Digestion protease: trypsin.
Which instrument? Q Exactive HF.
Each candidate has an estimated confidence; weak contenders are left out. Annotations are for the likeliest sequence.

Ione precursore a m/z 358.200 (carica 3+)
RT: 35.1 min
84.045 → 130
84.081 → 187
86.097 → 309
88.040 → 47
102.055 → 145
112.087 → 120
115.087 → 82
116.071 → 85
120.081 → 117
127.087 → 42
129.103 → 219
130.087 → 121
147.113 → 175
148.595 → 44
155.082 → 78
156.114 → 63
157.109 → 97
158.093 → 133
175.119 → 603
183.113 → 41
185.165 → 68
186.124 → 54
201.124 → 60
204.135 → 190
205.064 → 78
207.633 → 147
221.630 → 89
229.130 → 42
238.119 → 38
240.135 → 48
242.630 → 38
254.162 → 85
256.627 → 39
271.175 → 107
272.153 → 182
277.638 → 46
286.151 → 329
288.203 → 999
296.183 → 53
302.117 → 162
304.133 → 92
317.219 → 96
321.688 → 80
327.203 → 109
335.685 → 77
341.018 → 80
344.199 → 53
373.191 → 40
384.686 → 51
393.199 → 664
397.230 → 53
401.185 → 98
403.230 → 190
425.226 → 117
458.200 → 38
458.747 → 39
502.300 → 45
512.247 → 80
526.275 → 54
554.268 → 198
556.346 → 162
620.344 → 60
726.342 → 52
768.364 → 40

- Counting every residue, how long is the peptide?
  It has 8 residues.

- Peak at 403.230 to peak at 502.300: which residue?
  Difference 99.070, in line with valine (V) (residue mass 99.068).

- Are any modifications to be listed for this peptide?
  No, none.

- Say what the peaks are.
  175.119 (y(1) +R), 288.203 (y(2) +L), 403.230 (y(3) +D), 502.300 (y(4) +V), 458.747 (y(7)++ +REE), 157.109 (b(2)++ +RR), 221.630 (b(3)++ +E), 286.151 (b(4)++ +E), 335.685 (b(5)++ +V), 393.199 (b(6)++ +D), 158.093 (y(1)-NH3), 271.175 (y(2)-NH3), 296.183 (b(2)-NH3), 148.595 (b(2)-NH3++), 425.226 (b(3)-NH3), 554.268 (b(4)-NH3), 277.638 (b(4)-NH3++), 768.364 (b(6)-NH3), 384.686 (b(6)-NH3++), 84.045 (Imm-E-H2O), 86.097 (Imm-L/I), 88.040 (Imm-D), 102.055 (Imm-E), 112.087 (Imm-R-NH3)

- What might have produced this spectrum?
  RREEVDLR
Match confidence: 0.99

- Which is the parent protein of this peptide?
  Chaperone protein DnaK (dnaK, P45554), residues 499 to 506; number of other genes with the same peptide: 1.

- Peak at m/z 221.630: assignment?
  What appears at m/z 221.630 is b(3)++, namely the first 3 residues (RRE), charge 2+.